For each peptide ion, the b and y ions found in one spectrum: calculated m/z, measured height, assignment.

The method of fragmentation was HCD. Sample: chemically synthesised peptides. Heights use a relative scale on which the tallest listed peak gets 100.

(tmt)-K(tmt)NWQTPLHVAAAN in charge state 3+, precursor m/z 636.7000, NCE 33
133.061 5 y1
204.098 4 y2
275.135 1 y3
346.172 2 y4
444.279 2 b3++
508.308 6 b4++
558.832 20 b5++
607.358 3 b6++
663.900 100 b7++
732.430 23 b8++
781.964 2 b9++
817.483 2 b10++
1116.657 2 b5
1326.793 1 b7

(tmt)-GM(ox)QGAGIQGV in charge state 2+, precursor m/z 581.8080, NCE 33
118.086 10 y1
175.108 11 y2
303.166 15 y3
434.227 3 b2
562.286 5 b3
619.307 14 b4
690.344 36 b5
747.366 100 b6
860.450 54 b7
988.508 6 b8
1045.530 5 b9

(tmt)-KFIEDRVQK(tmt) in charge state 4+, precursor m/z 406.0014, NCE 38
179.636 1 b1++
253.170 7 b2++
309.712 2 b3++
340.201 1 b6+++
358.265 35 b1
376.276 16 y1
380.256 21 y4++
421.913 1 y8+++
437.769 36 y5++
502.290 100 y6++
504.334 10 y2
505.334 19 b2
509.798 1 b6++
558.832 27 y7++
559.332 15 b7++
603.403 6 y3
623.361 2 b8++
632.367 4 y8++

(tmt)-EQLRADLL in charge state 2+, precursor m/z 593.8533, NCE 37
132.102 5 y1
245.186 4 y2
359.213 10 b1
360.213 2 y3
378.732 14 b4++
414.250 2 b5++
471.764 100 b6++
487.271 18 b2
528.306 6 b7++
587.351 2 y5
600.355 10 b3
700.435 2 y6
756.457 2 b4
828.494 5 y7

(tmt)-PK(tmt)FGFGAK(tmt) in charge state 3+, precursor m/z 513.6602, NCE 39
342.744 48 b2++
376.276 100 y1
416.278 37 b3++
444.789 52 b4++
447.313 24 y2
518.323 38 b5++
546.834 30 b6++
582.352 26 b7++
606.879 9 y7++
651.403 34 y4
708.424 67 y5
855.493 50 y6

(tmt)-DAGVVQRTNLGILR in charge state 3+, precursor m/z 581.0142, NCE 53
175.119 81 y1
288.203 10 y2
345.197 41 b1
401.287 3 y3
416.234 31 b2
458.309 10 y4
473.256 100 b3
478.280 3 b7++
528.804 1 b8++
571.393 4 y5
572.324 48 b4
585.825 6 b9++
642.367 2 b10++
670.878 1 b11++
671.393 12 b5
685.436 4 y6
786.483 4 y7
799.451 4 b6

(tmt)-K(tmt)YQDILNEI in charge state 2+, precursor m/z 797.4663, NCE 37
497.292 100 b4++
553.834 25 b5++
587.428 3 b1
610.376 18 b6++
667.398 19 b7++
731.919 7 b8++
750.491 1 b2
878.550 1 b3
993.577 10 b4
1106.661 3 b5
1219.745 2 b6